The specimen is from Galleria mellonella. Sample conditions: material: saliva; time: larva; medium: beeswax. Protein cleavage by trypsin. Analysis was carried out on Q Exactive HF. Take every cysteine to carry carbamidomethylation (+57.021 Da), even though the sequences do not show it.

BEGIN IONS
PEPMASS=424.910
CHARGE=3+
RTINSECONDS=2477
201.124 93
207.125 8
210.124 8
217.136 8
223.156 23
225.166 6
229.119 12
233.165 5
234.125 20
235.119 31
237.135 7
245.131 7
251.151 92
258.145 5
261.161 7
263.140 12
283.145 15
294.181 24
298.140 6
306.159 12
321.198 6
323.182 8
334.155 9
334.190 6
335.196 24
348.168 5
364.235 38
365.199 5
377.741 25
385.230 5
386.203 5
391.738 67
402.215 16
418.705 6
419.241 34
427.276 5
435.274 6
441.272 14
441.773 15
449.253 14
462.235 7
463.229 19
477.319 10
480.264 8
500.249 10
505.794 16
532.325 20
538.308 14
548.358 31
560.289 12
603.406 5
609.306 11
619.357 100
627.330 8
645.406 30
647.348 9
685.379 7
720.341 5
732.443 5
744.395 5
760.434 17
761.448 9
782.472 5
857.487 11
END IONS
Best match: LHLLAPHVEPF 0.99
Modified residues: none
Theoretical neutral mass: 1271.7026 Da
Intensity explained: 40%
Bond coverage: 8 of 10
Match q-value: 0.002
Source protein: Apolipophorin isoform X1 (LOC113521068, A0A6J1X726)
Protein positions: 1762-1772
Peaks accounted for: y(2) at 263.140, b(2) at 251.151, b(3) at 364.235, b(4) at 477.319, b(5) at 548.358, b(6) at 645.406, b(7) at 782.472, b(7)++ at 391.738, b(8)++ at 441.272, b(9)++ at 505.794, y(2)-H2O at 245.131, a(2) at 223.156, APH internal at 306.159, PHV internal at 334.190, LAPH internal at 419.241, HLLA internal at 435.274, PHVE internal at 463.229, b(8)++ isotope at 441.773